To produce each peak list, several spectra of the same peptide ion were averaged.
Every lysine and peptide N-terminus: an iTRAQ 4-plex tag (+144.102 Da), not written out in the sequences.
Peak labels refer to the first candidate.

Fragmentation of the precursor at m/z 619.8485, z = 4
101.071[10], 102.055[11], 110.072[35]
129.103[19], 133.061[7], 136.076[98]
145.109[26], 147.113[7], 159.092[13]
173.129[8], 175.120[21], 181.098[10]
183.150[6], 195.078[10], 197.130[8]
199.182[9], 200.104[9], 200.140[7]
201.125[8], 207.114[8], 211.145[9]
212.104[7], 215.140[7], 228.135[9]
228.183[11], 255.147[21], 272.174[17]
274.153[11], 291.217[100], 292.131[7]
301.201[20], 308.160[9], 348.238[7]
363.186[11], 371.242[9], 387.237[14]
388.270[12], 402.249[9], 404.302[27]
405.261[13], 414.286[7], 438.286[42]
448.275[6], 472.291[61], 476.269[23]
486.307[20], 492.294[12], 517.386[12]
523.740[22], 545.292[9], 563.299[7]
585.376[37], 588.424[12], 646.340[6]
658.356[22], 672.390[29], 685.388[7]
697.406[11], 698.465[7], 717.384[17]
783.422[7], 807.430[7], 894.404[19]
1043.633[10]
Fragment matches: 175.120 -> y1 | 272.174 -> y2 | 371.242 -> y3 | 472.291 -> y4 | 585.376 -> y5 | 698.465 -> y6 | 1043.633 -> y9 | 274.153 -> b1 | 387.237 -> b2 | 486.307 -> b3 | 658.356 -> b5 | 717.384 -> b10^2 | 255.147 -> y2-17 | 228.135 -> y4-17^2 | 807.430 -> b12-18^2 | 102.055 -> imm(E) | 145.109 -> intact tag
Suggested sequence: ELVGDM[+15.9949]NELKPTFLITVPR (99%)
Modifications: oxidation on M6 | Elemental formula: C106[13C]6H186N26[15N]2O32S

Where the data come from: The sample was obtained from Plasmodium falciparum. Fragmentation technique: HCD.